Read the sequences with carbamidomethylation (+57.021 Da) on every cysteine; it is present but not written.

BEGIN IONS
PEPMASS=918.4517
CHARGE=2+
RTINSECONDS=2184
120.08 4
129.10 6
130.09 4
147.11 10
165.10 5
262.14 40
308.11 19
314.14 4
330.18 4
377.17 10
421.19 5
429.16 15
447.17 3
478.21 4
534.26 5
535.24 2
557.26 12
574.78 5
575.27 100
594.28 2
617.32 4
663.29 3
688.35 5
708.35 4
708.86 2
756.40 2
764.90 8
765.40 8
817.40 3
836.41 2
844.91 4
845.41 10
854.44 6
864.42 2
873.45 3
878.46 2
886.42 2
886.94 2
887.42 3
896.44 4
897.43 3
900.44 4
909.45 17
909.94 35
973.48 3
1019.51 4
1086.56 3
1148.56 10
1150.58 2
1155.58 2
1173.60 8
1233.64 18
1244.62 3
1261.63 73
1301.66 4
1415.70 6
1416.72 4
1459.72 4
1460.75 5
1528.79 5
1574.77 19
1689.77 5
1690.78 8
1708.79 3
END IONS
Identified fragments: y5 at 575.27, b10 at 1261.63, y2 at 262.14, parent-NH3 2+ at 909.94, b13 at 1574.77, b2 at 308.11, a10 at 1233.64, parent-H2O 2+ at 909.45, PTDD internal at 429.16, y5-H2O at 557.26, y3 at 377.17, y1 at 147.11, b14 2+ at 845.41, b9 at 1148.56, y13 2+ iso1 at 765.40, y13 2+ at 764.90, y10 at 1173.60, b14 iso1 at 1690.78, y1-H2O at 129.10, y12 at 1415.70, b14 at 1689.77, y6 at 688.35, b9 2+ at 574.78, y13 at 1528.79, b3 at 421.19, y12 2+ at 708.35, b8 at 1019.51, b12 at 1459.72, y14 2+ at 844.91, imm F at 120.08, y11 at 1301.66, y4 at 478.21, PTD internal at 314.14, y1-NH3 at 130.09, y8 at 973.48, y7 at 817.40, y9 at 1086.56, b5 at 663.29, b10-NH3 at 1244.62, b4 at 535.24, y10-H2O at 1155.58, y14-NH3 2+ at 836.41
Candidate: FCLNQSLREIPTDDK, 0.99
Elemental formula: C78H126N22O27S
Calculated mass: 1834.8883 Da
Order not fixed by the main ion series: none

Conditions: The sample: run type: standard. The fragmentation method was HCD. No biological sample was used; the peptides were synthesised.